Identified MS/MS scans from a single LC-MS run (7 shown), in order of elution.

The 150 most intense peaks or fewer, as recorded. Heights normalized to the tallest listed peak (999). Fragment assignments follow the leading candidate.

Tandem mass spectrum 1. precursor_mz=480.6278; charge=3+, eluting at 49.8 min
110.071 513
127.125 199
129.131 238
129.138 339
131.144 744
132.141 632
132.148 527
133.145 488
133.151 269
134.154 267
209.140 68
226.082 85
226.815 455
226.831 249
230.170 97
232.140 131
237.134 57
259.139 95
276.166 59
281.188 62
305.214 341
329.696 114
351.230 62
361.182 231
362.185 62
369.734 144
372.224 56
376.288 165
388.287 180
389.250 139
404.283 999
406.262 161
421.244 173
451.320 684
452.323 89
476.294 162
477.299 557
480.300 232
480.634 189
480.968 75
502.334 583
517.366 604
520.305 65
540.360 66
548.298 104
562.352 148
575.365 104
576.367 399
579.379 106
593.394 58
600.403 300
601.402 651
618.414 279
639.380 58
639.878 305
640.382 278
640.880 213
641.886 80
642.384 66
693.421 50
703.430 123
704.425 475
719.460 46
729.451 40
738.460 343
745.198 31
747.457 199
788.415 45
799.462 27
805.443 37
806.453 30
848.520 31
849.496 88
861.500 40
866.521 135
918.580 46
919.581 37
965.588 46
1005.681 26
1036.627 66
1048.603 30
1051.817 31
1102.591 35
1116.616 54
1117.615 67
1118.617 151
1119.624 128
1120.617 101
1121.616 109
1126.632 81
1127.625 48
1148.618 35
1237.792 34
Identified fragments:
451.320 → y1
579.379 → y2
693.421 → y3
404.283 → b1
517.366 → b2
618.414 → b3
747.457 → b4
861.500 → b5
562.352 → y2-NH3
805.443 → y4-NH3
600.403 → b3-H2O
729.451 → b4-H2O
376.288 → a1
719.460 → a4
305.214 → whole tag
127.125 → reporter ion
129.131 → reporter ion
129.138 → reporter ion
131.144 → reporter ion
132.141 → reporter ion
132.148 → reporter ion
133.145 → reporter ion
133.151 → reporter ion
134.154 → reporter ion
452.323 → y1 M+1
806.453 → y4-NH3 M+1
Top hit: [TMTpro]-VLTENQK[TMTpro] - firm, 99%

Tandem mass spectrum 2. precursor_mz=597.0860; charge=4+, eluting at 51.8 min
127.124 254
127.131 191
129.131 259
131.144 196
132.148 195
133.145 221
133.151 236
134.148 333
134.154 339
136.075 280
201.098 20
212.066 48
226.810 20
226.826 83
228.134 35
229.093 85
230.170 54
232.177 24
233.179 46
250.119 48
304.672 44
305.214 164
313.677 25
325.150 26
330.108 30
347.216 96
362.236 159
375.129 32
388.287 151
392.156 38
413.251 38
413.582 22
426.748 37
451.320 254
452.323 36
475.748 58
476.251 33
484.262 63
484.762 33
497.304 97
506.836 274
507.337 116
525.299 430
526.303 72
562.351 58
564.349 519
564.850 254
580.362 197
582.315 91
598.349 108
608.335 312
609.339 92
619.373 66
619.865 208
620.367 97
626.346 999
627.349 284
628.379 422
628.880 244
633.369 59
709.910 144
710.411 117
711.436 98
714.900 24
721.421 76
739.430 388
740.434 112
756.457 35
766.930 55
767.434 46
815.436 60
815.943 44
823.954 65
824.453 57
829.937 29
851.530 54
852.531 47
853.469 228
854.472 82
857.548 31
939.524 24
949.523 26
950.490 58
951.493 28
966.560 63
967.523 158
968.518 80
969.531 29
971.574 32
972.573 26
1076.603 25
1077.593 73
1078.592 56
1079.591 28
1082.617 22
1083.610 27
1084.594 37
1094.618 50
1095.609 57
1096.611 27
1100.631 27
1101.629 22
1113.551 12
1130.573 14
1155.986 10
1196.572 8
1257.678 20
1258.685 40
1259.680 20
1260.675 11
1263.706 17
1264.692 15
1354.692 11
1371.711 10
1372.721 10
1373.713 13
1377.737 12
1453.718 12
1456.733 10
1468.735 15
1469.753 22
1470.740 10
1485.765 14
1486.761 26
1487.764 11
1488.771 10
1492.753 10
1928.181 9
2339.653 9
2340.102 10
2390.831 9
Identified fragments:
451.320 → y1
580.362 → y2
506.836 → y3^2
564.349 → y4^2
628.379 → y5^2
709.910 → y6^2
766.930 → y7^2
823.954 → y8^2
362.236 → b1
525.299 → b2
626.346 → b3
739.430 → b4
853.469 → b5
967.523 → b6
1130.573 → b7
562.351 → y2-H2O
619.373 → y5-H2O^2
619.865 → y5-NH3^2
815.436 → y8-NH3^2
608.335 → b3-H2O
721.421 → b4-H2O
950.490 → b6-NH3
1113.551 → b7-NH3
497.304 → a2
711.436 → a4
939.524 → a6
201.098 → int(NN-CO)
228.134 → int(IN)
229.093 → int(NN)
392.156 → int(NNY)
136.075 → imm. Y
305.214 → whole tag
127.124 → reporter ion
127.131 → reporter ion
129.131 → reporter ion
131.144 → reporter ion
132.148 → reporter ion
133.145 → reporter ion
133.151 → reporter ion
134.148 → reporter ion
134.154 → reporter ion
452.323 → y1 M+1
507.337 → y3^2 M+1
526.303 → b2 M+1
564.850 → y4^2 M+1
609.339 → b3-H2O M+1
620.367 → y5-NH3^2 M+1
627.349 → b3 M+1
628.880 → y5^2 M+1
710.411 → y6^2 M+1
740.434 → b4 M+1
767.434 → y7^2 M+1
815.943 → y8-NH3^2 M+1
824.453 → y8^2 M+1
854.472 → b5 M+1
951.493 → b6-NH3 M+1
968.518 → b6 M+1
Top hit: [TMTpro]-GYTINNYQDK[TMTpro]EK[TMTpro] - firm, 99%

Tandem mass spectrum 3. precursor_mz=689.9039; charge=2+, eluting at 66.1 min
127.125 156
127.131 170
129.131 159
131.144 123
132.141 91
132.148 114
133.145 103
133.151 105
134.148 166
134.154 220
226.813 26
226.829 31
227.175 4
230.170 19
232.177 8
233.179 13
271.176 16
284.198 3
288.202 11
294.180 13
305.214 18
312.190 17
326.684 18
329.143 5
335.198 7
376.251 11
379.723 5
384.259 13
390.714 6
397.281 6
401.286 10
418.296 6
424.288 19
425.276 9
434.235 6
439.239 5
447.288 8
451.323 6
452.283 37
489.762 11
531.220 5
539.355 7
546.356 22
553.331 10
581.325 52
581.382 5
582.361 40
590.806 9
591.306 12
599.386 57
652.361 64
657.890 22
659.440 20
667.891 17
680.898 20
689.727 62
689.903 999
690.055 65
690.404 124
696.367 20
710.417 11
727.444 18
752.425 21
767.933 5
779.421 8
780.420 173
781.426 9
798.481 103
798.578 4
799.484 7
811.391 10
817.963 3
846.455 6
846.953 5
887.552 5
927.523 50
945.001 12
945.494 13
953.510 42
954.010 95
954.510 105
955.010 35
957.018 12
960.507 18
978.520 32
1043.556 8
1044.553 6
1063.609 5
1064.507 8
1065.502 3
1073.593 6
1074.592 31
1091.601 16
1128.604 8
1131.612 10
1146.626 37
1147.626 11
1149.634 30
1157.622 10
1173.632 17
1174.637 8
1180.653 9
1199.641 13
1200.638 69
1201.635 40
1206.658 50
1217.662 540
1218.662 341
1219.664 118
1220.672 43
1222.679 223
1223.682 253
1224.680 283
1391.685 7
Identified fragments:
288.202 → y2
401.286 → y3
599.386 → y5
727.444 → y6
798.481 → y7
927.523 → y8
452.283 → b1
581.325 → b2
652.361 → b3
780.420 → b4
978.520 → b6
1091.601 → b7
271.176 → y2-NH3
384.259 → y3-NH3
581.382 → y5-H2O
582.361 → y5-NH3
710.417 → y6-NH3
960.507 → b6-H2O
1073.593 → b7-H2O
424.288 → a1
553.331 → a2
752.425 → a4
1063.609 → a7
680.898 → p-H2O^2
689.903 → p^2
294.180 → int(PTL-H2O)
312.190 → int(PTL)
329.143 → int(EAQ)
425.276 → int(PTLL)
305.214 → whole tag
127.125 → reporter ion
127.131 → reporter ion
129.131 → reporter ion
131.144 → reporter ion
132.141 → reporter ion
132.148 → reporter ion
133.145 → reporter ion
133.151 → reporter ion
134.148 → reporter ion
134.154 → reporter ion
690.404 → p^2 M+1
781.426 → b4 M+1
799.484 → y7 M+1
Top hit: [TMTpro]-FEAQPTLLR - firm, 99%
Looks chimeric with: [TMTpro]-AAVLVEVNRDYVTASR (3+, m/z 689.72): y4 434.235, b2 447.288, b3 546.356, b4 659.440, y6 696.367, y7 811.391, b6 887.552

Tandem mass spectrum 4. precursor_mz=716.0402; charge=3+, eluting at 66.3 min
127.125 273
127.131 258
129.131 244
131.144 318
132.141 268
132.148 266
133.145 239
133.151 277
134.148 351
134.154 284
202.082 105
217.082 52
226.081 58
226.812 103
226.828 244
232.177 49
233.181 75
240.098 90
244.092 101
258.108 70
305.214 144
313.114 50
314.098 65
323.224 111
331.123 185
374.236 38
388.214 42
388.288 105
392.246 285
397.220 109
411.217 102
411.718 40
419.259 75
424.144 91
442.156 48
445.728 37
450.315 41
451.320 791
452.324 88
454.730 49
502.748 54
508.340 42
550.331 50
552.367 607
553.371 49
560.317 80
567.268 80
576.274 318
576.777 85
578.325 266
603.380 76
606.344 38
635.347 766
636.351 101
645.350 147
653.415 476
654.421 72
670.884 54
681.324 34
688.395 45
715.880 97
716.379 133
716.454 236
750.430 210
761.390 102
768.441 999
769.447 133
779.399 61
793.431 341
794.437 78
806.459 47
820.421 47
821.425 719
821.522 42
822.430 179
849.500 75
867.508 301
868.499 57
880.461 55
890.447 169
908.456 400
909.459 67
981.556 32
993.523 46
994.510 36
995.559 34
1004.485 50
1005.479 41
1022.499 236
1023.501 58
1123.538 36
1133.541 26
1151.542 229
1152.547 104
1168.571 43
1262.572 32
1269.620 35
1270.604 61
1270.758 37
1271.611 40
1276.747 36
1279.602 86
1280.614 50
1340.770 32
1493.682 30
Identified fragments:
451.320 → y1
552.367 → y2
653.415 → y3
768.441 → y4
867.508 → y5
995.559 → y6
392.246 → b1
578.325 → b2
635.347 → b3
821.425 → b4
908.456 → b5
1022.499 → b6
1151.542 → b7
1279.602 → b8
1493.682 → b10
750.430 → y4-H2O
849.500 → y5-H2O
560.317 → b2-H2O
890.447 → b5-H2O
1004.485 → b6-H2O
1133.541 → b7-H2O
1262.572 → b8-NH3
550.331 → a2
793.431 → a4
880.461 → a5
994.510 → a6
202.082 → int(SN)
217.082 → int(DT)
226.081 → int(NE-H2O)
240.098 → int(EQ-H2O)
244.092 → int(NE)
258.108 → int(EQ)
313.114 → int(SNE-H2O)
331.123 → int(SNE)
305.214 → whole tag
127.125 → reporter ion
127.131 → reporter ion
129.131 → reporter ion
131.144 → reporter ion
132.141 → reporter ion
132.148 → reporter ion
133.145 → reporter ion
133.151 → reporter ion
134.148 → reporter ion
134.154 → reporter ion
452.324 → y1 M+1
553.371 → y2 M+1
636.351 → b3 M+1
654.421 → y3 M+1
769.447 → y4 M+1
794.437 → a4 M+1
822.430 → b4 M+1
909.459 → b5 M+1
1023.501 → b6 M+1
1152.547 → b7 M+1
1280.614 → b8 M+1
Top hit: [TMTpro]-SWGWSNEQVDTTK[TMTpro] - firm, 99%

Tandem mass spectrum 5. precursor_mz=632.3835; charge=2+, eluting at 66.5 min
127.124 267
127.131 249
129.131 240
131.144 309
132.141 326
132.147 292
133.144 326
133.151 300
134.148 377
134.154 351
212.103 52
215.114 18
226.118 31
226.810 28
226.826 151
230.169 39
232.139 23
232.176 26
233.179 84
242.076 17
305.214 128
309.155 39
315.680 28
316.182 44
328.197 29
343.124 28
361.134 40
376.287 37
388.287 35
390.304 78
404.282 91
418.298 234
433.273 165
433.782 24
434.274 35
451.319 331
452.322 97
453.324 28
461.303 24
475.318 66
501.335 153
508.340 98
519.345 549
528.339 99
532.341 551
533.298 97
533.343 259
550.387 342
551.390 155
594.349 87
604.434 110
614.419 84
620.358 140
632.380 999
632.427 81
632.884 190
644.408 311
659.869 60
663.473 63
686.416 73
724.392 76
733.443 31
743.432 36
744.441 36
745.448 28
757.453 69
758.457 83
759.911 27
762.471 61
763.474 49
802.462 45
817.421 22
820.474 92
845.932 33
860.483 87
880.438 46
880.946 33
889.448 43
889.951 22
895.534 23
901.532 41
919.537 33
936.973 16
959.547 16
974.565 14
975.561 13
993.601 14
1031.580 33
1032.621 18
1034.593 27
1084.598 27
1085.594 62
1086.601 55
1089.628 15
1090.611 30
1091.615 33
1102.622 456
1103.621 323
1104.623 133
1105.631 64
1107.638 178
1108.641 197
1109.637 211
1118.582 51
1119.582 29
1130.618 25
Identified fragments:
232.139 → y2
644.408 → y6
860.483 → y8
404.282 → b1
620.358 → b3
733.443 → b4
820.474 → b5
919.537 → b6
1032.621 → b7
1089.628 → b8
215.114 → y2-NH3
328.197 → y3-NH3
802.462 → b5-H2O
901.532 → b6-H2O
376.287 → a1
632.380 → p^2
305.214 → whole tag
127.124 → reporter ion
127.131 → reporter ion
129.131 → reporter ion
131.144 → reporter ion
132.141 → reporter ion
132.147 → reporter ion
133.144 → reporter ion
133.151 → reporter ion
134.148 → reporter ion
134.154 → reporter ion
632.884 → p^2 M+1
Top hit: [TMTpro]-VTDISVLGR - good, 90%

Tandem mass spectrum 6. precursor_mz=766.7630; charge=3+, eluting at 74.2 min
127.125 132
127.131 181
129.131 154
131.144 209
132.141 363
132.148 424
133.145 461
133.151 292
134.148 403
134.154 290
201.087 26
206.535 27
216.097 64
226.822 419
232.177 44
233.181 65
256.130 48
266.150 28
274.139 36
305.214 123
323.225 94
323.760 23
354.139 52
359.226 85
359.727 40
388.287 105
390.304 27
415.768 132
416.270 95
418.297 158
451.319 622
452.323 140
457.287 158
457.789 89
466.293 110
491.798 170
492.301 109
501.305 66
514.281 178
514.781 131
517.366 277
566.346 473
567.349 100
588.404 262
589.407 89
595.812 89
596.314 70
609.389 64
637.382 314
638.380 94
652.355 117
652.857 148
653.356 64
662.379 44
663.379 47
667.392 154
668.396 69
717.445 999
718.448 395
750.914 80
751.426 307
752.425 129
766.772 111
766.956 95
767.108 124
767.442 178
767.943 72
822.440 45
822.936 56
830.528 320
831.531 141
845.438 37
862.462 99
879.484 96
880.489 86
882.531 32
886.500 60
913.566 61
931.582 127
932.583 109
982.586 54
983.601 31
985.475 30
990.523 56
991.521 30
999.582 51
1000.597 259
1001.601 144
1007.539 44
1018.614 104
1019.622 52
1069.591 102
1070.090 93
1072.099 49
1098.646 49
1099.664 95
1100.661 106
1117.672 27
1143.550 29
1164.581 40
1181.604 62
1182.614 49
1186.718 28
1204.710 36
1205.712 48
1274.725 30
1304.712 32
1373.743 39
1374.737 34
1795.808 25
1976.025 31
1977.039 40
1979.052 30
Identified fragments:
451.319 → y1
566.346 → y2
637.382 → y3
751.426 → y4
879.484 → y5
1007.539 → y6
1181.604 → y8
418.297 → b1
517.366 → b2
588.404 → b3
717.445 → b4
830.528 → b5
931.582 → b6
1018.614 → b7
1117.672 → b8
1204.710 → b9
862.462 → y5-NH3
990.523 → y6-NH3
1164.581 → y8-NH3
913.566 → b6-H2O
1000.597 → b7-H2O
1099.664 → b8-H2O
390.304 → a1
201.087 → int(AE)
216.097 → int(SQ)
256.130 → int(SVS-H2O)
274.139 → int(SVS)
305.214 → whole tag
127.125 → reporter ion
127.131 → reporter ion
129.131 → reporter ion
131.144 → reporter ion
132.141 → reporter ion
132.148 → reporter ion
133.145 → reporter ion
133.151 → reporter ion
134.148 → reporter ion
134.154 → reporter ion
452.323 → y1 M+1
567.349 → y2 M+1
589.407 → b3 M+1
638.380 → y3 M+1
718.448 → b4 M+1
752.425 → y4 M+1
831.531 → b5 M+1
880.489 → y5 M+1
932.583 → b6 M+1
991.521 → y6-NH3 M+1
1001.601 → b7-H2O M+1
1019.622 → b7 M+1
1100.661 → b8-H2O M+1
1182.614 → y8 M+1
1205.712 → b9 M+1
Top hit: [TMTpro]-LVAEITSVSSQQNADK[TMTpro] - firm, 99%

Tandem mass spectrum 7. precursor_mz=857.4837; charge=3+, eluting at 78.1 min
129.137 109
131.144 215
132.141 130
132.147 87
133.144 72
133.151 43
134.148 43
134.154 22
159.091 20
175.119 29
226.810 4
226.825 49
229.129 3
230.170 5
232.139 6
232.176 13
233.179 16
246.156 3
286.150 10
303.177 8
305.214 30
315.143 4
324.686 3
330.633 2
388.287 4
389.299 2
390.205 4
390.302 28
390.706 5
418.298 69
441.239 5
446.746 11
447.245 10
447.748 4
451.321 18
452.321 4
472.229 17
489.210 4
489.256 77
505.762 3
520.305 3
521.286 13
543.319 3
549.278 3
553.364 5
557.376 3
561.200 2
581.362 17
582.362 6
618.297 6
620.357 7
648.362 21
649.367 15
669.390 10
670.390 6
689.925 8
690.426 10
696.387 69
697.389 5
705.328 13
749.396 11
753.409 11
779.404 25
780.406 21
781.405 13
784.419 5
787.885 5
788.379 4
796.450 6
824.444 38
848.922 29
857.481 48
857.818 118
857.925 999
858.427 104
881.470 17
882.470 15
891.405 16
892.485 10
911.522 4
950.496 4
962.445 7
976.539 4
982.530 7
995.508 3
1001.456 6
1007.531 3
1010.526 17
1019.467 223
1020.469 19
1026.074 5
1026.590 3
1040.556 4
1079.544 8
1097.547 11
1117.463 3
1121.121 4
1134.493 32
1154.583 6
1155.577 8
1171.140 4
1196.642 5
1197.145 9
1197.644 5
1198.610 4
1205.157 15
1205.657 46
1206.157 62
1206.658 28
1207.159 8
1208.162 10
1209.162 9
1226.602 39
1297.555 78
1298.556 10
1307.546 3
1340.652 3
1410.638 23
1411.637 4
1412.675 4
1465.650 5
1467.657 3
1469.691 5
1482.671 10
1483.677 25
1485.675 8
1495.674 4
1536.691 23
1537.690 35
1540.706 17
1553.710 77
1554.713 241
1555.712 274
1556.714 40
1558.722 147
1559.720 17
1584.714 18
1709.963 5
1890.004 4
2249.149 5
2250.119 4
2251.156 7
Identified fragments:
175.119 → y1
232.139 → y2
557.376 → y5
689.925 → y9^2
911.522 → y14^2
521.286 → b2
620.357 → b3
749.396 → b4
1007.531 → b13^2
857.481 → p^3
305.214 → whole tag
129.137 → reporter ion
131.144 → reporter ion
132.141 → reporter ion
132.147 → reporter ion
133.144 → reporter ion
133.151 → reporter ion
134.148 → reporter ion
134.154 → reporter ion
690.426 → y9^2 M+1
857.818 → p^3 M+1
Top hit: [TMTpro]-TDVELGGTDQK[TMTpro]FNLLVGR - good, 90%
Looks chimeric with: [TMTpro]-LYDGAWSEWGAR (2+, m/z 857.93): y2 246.156, y3 303.177, y4 489.256, b2 581.362, y5 618.297, b3 696.387, y6 705.328, b4 753.409, b5 824.444, y7 891.405, y8 962.445, b6 1010.526, y9 1019.467, b7 1097.547, y10 1134.493, b8 1226.602, y11 1297.555, b9 1412.675, b10 1469.691

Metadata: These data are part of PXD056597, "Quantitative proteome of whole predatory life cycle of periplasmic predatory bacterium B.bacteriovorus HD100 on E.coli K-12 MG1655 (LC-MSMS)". Taxon: Bdellovibrio bacteriovorus HD100. The enzyme used for digestion was trypsin. The instrument used was Orbitrap Fusion Lumos.